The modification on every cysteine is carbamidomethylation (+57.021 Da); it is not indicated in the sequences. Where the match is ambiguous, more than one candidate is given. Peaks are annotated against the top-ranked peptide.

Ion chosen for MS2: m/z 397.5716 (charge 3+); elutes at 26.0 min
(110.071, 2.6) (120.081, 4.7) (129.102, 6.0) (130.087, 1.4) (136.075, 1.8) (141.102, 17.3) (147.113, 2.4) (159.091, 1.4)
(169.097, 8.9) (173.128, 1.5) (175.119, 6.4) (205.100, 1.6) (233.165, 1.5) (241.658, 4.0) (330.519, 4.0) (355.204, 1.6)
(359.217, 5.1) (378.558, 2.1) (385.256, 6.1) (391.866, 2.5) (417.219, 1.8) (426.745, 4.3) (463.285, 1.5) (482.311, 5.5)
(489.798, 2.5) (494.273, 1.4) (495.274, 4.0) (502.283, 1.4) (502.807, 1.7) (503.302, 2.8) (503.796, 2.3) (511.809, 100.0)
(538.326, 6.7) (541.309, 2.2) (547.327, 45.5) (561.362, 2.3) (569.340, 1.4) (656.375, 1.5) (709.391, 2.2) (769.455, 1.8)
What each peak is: y1 +R = 175.119 | y3 +PL = 385.256 | y4 +P = 482.311 | y4 2+ = 241.658 | y5 +S = 569.340 | y6 +S = 656.375 | y7 +L = 769.455 | y8 2+ +R = 463.285 | y9 2+ +P = 511.809 | y10 2+ +A = 547.327 | b2 +PA = 169.097 | b7 2+ = 355.204 | y9-H2O 2+ = 502.807 | y10-H2O 2+ = 538.326 | a2 = 141.102 | int. PRLSS = 541.309
Likeliest peptide: PAPRLSSPPLR
Confidence: confident, 99%
Modifications: none
Monoisotopic mass: 1189.6931 Da
Precursor mass error: -0.1 ppm
Intensity explained: 77%
Residues whose order the peaks leave open: P9-L10

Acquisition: Sample conditions: run type: standard. The technique used to fragment the peptides was HCD. Origin: chemical peptide synthesis.